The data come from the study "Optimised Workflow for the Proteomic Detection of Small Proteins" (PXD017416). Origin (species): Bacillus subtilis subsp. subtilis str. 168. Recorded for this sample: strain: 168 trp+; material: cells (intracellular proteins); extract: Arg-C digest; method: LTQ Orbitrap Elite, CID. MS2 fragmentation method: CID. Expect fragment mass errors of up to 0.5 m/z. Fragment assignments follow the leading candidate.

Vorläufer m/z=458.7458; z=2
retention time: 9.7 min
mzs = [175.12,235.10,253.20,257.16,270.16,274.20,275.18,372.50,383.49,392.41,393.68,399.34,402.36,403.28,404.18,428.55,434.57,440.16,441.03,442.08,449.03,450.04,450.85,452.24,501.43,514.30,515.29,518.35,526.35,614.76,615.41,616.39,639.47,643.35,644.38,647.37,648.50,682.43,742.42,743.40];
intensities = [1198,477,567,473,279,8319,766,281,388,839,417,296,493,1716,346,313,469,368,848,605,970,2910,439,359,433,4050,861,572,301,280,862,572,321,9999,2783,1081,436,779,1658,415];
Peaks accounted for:
175.12 y1
274.20 y2
403.28 y3
518.35 y4
647.37 y5
402.36 y6^2+
270.16 b2
399.34 b3
514.30 b4
643.35 b5
742.42 b6
257.16 y2-NH3
253.20 b2-NH3
450.04 p-H2O^2+
404.18 y3 13C
515.29 b4 13C
644.38 b5 13C
648.50 y5 13C
743.40 b6 13C
Candidates:
#1 IREDEVR (confidence 99%)
Modifications: none | Molecular formula: C37H65N13O14 | Monoisotopic mass: 915.4774 Da | Bonds covered: 6 of 6 | From protein: Iron-sulfur cluster carrier protein (salA, P50863) | Location: 2-8 | Protein's organism: Bacillus subtilis | Observed mass: 915.477 Da